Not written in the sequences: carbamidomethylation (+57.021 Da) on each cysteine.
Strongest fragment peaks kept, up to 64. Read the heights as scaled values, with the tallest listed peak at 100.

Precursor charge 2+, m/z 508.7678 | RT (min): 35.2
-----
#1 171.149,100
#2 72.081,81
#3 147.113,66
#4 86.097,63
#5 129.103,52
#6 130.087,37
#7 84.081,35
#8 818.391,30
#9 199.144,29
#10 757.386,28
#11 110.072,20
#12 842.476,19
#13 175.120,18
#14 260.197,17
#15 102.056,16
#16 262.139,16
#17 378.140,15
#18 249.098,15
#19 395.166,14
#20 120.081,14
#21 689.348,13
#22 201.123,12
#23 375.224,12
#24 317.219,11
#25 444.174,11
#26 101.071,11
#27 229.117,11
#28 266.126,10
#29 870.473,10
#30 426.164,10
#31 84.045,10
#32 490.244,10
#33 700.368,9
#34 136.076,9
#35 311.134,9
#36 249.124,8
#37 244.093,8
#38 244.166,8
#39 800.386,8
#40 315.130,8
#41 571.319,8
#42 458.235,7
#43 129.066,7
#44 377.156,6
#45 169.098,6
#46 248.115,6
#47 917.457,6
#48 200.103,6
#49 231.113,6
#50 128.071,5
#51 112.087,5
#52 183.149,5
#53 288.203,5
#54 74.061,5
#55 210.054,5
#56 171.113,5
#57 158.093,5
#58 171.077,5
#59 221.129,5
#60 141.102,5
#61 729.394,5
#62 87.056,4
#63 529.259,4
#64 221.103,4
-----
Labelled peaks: 72.081 imm V | 84.045 imm E-H2O | 84.081 imm K-NH3 | 86.097 imm L/I | 101.071 imm Q | 102.056 imm E | 129.103 y1-H2O | 130.087 y1-NH3 | 147.113 y1 | 171.149 a2 | 199.144 b2 | 200.103 internal AQ | 201.123 internal VE-CO | 229.117 internal VE | 244.093 internal QD | 262.139 y2 | 315.130 internal AQD | 375.224 y3 | 444.174 internal EAQD | 689.348 y6 | 800.386 y7-H2O | 818.391 y7 | 917.457 y8
First choice: VVEAQDIDK
Conf.: near certain
Lower-ranked matches: nothing close
Modified residues: none
Monoisotopic mass: 1015.5186 Da
Precursor error: +2.4 ppm
Matched intensity: 63%
Bond coverage: 6 of 8
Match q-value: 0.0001
Protein: TOG domain-containing protein (gcn-1, B3CJ34)
Location: 375-383
Residues whose order the peaks leave open: A4-D6
Probable second peptide in the scan: RTEALEGLK (2+), giving 260.197 y2 | 317.219 y3 | 458.235 b4 | 571.319 b5 | 757.386 b7 | 870.473 b8

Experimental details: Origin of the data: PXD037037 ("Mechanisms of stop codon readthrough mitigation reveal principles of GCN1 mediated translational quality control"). The study covers Caenorhabditis elegans and Homo sapiens. The proteins were cleaved with trypsin. Which instrument and fragmentation? Q Exactive HF and HCD.